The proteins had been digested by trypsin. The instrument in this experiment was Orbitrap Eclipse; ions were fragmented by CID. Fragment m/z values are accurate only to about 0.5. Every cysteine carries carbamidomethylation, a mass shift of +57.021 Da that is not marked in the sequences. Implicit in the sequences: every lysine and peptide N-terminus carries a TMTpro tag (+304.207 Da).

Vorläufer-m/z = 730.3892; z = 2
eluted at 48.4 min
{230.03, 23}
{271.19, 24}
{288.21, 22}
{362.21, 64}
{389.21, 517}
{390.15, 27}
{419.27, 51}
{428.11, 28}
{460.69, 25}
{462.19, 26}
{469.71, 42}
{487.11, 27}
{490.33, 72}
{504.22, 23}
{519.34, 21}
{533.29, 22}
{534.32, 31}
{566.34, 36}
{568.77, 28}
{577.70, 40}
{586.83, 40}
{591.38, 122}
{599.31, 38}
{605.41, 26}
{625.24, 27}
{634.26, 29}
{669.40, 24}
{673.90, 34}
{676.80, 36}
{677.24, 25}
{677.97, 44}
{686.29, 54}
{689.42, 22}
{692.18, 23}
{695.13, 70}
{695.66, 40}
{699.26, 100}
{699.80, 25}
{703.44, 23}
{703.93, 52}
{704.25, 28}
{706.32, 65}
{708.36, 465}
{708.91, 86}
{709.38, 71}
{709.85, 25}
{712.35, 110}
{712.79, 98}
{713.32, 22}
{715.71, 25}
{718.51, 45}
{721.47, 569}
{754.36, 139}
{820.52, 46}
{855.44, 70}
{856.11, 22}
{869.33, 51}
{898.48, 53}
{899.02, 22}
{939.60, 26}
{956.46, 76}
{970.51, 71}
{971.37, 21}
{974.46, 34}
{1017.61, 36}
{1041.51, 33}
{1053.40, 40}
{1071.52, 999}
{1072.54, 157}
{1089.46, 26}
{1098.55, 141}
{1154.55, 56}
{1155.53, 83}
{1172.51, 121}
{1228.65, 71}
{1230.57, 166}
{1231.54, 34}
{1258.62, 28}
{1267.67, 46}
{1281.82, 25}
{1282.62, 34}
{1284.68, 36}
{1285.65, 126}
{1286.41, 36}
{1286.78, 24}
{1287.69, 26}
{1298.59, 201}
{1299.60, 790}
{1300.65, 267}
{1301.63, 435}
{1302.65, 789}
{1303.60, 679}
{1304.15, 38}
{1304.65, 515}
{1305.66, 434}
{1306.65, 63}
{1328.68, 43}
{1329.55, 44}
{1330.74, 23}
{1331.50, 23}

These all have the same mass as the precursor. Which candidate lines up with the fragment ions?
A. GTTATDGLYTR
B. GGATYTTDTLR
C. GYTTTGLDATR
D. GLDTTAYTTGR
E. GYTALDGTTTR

Candidate B. b and y ions that find a matching peak: 3 for A, 19 for B, 5 for C, 4 for D and 3 for E.

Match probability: 99%
Peak identities: y2 at 288.21 | y3 at 389.21 | y4 at 504.22 | y6 at 706.32 | y7 at 869.33 | y8 at 970.51 | y9 at 1041.51 | y10 at 1098.55 | b1 at 362.21 | b2 at 419.27 | b3 at 490.33 | b4 at 591.38 | b5 at 754.36 | b6 at 855.44 | b7 at 956.46 | b8 at 1071.52 | b9 at 1172.51 | b10 at 1285.65 | y2-NH3 at 271.19 | y6-NH3 at 689.42 | b8-H2O at 1053.40 | b9-H2O at 1154.55 | b9-NH3 at 1155.53 | b10-H2O at 1267.67 | a3 at 462.19 | precursor-H2O^2 at 721.47 | y3 M+1 at 390.15 | y8 M+1 at 971.37 | b8 M+1 at 1072.54